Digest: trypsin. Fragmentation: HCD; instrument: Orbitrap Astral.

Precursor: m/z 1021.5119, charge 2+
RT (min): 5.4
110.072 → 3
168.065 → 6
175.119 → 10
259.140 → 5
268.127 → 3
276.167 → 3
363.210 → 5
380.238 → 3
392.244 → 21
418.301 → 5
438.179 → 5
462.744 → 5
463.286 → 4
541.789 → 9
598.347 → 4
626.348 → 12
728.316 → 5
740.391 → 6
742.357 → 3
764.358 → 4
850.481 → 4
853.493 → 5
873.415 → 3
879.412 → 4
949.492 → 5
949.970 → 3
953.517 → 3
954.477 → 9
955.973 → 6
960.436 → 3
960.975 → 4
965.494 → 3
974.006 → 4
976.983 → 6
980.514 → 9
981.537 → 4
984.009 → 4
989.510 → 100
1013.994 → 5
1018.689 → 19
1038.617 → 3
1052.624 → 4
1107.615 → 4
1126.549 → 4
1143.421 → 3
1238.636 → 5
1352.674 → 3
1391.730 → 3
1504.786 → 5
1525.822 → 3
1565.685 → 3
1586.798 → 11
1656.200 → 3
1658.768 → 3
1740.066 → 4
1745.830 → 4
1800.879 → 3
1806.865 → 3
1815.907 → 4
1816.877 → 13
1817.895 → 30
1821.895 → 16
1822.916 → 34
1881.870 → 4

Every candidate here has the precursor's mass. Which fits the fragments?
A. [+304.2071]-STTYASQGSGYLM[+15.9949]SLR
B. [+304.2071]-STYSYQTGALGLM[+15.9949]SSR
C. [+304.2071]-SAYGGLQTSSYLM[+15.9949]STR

Result: C, [+304.2071]-SAYGGLQTSSYLM[+15.9949]STR. The counts of b and y ions that match are 2 for A, 2 for B and 9 for C.

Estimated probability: 0.99
Ions assigned: y1 175.119 | y2 276.167 | y7 873.415 | y8 960.436 | b1 392.244 | b2 463.286 | b3 626.348 | b5 740.391 | b7 981.537 | y2-NH3 259.140 | y13-CH4SO 1352.674 | b10-H2O 1238.636 | a3 598.347 | p-CH4SO^2+ 989.510